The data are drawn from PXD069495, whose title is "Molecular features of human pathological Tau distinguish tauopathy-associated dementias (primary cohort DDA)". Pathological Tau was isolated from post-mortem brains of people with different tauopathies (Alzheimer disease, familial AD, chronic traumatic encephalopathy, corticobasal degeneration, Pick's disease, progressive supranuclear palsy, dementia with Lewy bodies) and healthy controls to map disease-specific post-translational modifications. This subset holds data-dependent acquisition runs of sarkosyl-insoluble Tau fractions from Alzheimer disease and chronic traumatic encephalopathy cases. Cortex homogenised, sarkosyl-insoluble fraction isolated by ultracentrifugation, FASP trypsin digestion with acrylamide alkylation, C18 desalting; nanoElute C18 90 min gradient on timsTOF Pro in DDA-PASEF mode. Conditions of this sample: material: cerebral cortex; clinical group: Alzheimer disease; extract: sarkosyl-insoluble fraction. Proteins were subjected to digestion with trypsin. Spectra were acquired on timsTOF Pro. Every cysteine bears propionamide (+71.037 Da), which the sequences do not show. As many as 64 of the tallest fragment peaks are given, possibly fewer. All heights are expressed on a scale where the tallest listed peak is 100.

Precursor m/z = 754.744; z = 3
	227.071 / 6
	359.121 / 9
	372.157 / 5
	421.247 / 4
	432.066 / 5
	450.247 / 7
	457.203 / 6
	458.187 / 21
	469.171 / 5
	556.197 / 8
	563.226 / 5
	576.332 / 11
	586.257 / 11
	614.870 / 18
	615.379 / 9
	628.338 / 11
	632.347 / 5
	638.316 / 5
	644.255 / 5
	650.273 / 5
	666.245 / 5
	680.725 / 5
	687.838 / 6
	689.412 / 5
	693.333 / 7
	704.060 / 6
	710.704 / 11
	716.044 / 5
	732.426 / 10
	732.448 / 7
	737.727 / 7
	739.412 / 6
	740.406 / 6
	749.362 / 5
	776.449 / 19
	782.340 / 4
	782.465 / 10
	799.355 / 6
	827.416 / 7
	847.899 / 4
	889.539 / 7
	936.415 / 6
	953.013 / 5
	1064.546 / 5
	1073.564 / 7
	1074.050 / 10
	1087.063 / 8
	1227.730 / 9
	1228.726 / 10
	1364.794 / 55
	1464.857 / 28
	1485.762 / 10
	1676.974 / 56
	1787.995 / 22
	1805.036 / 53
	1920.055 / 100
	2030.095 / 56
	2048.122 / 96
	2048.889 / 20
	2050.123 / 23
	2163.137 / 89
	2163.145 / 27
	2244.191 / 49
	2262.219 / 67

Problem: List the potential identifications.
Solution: VDQDQNVVHPQLLSLTSQLK
Posterior probability: 99%

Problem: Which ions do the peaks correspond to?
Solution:
- internal-DQD, 359.121
- internal-NVVH, 450.247
- internal-DQNV, 457.203
- b4, 458.187
- y5, 576.332
- b5, 586.257
- y6, 689.412
- y13++, 732.426
- y7, 776.449
- b7-NH3, 782.340
- b7, 799.355
- y8, 889.539
- y19-NH3++, 1073.564
- y11, 1227.730
- y11 isotope, 1228.726
- y12, 1364.794
- y15, 1676.974
- y16-NH3, 1787.995
- y16, 1805.036
- y17, 1920.055
- y18-H2O, 2030.095
- y18, 2048.122
- y19, 2163.137
- parent, 2262.219

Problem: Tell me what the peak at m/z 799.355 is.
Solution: m/z 799.355 is b7: the first 7 residues (VDQDQNV), charge 1+.

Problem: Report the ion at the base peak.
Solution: It is y17 at m/z 1920.055: the last 17 residues (DQNVVHPQLLSLTSQLK), charge 1+.

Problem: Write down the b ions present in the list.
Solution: b4, b5 and b7.